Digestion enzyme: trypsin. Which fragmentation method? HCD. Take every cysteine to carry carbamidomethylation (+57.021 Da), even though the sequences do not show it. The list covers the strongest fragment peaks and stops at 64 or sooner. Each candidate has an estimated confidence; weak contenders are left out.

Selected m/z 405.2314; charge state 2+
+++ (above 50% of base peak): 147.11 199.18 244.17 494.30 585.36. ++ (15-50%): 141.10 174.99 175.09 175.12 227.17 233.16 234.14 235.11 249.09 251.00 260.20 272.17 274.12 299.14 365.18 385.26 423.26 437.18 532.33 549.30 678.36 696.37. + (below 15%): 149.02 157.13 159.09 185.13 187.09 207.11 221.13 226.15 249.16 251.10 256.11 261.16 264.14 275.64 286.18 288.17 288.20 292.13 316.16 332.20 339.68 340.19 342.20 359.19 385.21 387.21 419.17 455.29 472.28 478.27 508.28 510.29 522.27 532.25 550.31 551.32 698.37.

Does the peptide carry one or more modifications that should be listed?
Modifications to report: none.

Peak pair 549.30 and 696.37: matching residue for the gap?
The distance between the peaks is 147.07, which fits the residue mass of phenylalanine (F), 147.07.

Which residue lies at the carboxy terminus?
The residue is lysine (K).

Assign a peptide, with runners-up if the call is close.
LFAIMSK - secure

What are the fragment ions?
ion	m/z
y1	147.11
a2	233.16
y2	234.14
b2	261.16
b3	332.20
y6-H2O^2+	339.68
y3	365.18
y4	478.27
y5	549.30
y6-H2O	678.36
y6	696.37